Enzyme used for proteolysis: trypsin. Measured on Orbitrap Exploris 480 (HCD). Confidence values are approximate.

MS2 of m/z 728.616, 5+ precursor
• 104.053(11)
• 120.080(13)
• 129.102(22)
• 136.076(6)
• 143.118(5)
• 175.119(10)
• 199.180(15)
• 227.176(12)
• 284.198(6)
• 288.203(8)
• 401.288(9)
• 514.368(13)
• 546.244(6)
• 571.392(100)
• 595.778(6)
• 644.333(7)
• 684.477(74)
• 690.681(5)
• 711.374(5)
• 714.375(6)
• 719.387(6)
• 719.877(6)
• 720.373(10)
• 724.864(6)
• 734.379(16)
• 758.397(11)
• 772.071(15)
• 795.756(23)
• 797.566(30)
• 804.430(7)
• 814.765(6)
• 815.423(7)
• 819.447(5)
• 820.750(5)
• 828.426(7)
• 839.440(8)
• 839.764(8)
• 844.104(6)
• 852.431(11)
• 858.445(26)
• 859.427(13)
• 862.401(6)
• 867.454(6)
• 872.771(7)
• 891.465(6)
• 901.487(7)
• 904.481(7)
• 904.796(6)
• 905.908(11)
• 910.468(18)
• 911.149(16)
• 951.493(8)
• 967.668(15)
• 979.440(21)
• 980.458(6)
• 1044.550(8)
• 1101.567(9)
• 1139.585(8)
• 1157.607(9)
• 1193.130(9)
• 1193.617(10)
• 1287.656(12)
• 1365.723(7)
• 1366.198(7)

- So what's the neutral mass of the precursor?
  Taking the proton mass 1.00728 off the m/z and then multiplying by 5 gives 3638.044 Da.

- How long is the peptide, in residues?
  Its length is 33 residues.

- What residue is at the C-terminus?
  Arginine [R].

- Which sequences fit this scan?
  KFHEAGEEYVKEKPTQSVLIAMGVGLLIGLLIR (prob. 0.99)

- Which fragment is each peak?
  Imm-M (104.053); Imm-F (120.080); Imm-Y (136.076); y(1) (175.119); int(LI-CO) (199.180); int(LI) (227.176); int(GLL) (284.198); y(2) (288.203); y(3) (401.288); y(4) (514.368); b(9)^2 (546.244); y(5) (571.392); b(10)^2 (595.778); y(6) (684.477); b(19)^3 (734.379); b(20)^3 (772.071); b(21)^3 (795.756); y(7) (797.566); b(22)^3 (839.440); b(23)^3 (858.445); b(24)^3 (891.465); b(25)^3 (910.468); y(9) (967.668); b(20)^2 (1157.607); b(21)^2 (1193.130)

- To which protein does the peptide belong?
  DUF883 domain-containing protein (Amuc_0162, B2ULW2), residues 74 to 106.

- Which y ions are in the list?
  y1, y2, y3, y4, y5, y6, y7 and y9.

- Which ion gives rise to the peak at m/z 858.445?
  The ion b(23)^3 accounts for m/z 858.445: the first 23 residues (KFHEAGEEYVKEKPTQSVLIAMG), charge 3+.